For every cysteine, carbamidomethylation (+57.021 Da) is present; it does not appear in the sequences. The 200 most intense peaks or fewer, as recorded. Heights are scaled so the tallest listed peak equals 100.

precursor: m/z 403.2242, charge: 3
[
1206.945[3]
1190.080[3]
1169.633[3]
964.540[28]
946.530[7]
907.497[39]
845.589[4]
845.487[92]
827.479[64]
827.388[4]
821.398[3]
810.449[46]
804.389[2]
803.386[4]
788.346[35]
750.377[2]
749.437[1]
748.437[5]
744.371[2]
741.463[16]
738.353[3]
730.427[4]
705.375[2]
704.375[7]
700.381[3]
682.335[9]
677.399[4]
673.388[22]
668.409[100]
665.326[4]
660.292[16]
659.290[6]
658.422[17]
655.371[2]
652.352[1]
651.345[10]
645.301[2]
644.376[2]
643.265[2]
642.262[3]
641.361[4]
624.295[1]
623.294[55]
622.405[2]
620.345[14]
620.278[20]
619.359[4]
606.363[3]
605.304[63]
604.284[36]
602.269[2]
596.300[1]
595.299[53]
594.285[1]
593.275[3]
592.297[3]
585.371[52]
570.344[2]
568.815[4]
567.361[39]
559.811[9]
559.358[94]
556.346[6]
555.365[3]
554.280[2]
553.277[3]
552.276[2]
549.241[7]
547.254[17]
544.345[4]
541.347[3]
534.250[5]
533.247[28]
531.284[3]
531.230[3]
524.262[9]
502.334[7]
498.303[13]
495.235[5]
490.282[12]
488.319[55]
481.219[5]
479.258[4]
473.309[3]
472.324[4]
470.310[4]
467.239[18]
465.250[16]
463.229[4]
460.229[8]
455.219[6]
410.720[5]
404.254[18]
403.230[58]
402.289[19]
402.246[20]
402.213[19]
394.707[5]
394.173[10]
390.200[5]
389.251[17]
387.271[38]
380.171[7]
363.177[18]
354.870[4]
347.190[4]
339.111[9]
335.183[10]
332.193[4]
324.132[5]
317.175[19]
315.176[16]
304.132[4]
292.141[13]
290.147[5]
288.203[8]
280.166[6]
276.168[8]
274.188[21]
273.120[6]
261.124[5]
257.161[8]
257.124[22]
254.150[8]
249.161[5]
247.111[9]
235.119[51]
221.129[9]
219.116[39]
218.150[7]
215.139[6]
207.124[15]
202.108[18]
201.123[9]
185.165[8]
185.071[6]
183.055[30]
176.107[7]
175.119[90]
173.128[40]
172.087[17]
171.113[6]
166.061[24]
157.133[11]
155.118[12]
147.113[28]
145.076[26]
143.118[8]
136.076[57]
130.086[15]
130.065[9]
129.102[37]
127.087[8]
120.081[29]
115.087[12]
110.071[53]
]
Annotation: 175.12 (y1), 274.19 (y2), 387.27 (y3), 488.32 (y4), 585.37 (y5), 748.44 (y6), 845.49 (y7), 568.82 (y10^2), 363.18 (b4), 460.23 (b5), 623.29 (b6), 821.40 (b8), 257.16 (y2-NH3), 470.31 (y4-H2O), 567.36 (y5-H2O), 730.43 (y6-H2O), 827.48 (y7-H2O), 964.54 (y8-H2O), 559.81 (y10-H2O^2), 803.39 (b8-H2O), 335.18 (a4), 595.30 (a6), 292.14 (int(GPH)), 495.24 (int(PHPY)), 110.07 (imm H), 136.08 (imm Y), 596.30 (a6 M+1), 624.30 (b6 M+1), 749.44 (y6 M+1), 804.39 (b8-H2O M+1)
First choice: AGPHPYPTIVR
Match confidence: 99%
Modifications: none | Precursor mass error: -0.1 ppm | Explained intensity: 33% | Bond coverage: 8 of 10 | Neutral mass: 1206.651 Da

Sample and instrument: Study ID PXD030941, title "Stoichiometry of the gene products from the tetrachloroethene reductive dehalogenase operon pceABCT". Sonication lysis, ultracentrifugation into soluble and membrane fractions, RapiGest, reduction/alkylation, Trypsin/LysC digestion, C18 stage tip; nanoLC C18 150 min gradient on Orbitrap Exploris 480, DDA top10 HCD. Digestion: trypsin. Tandem mass spectra were obtained on Orbitrap Exploris 480.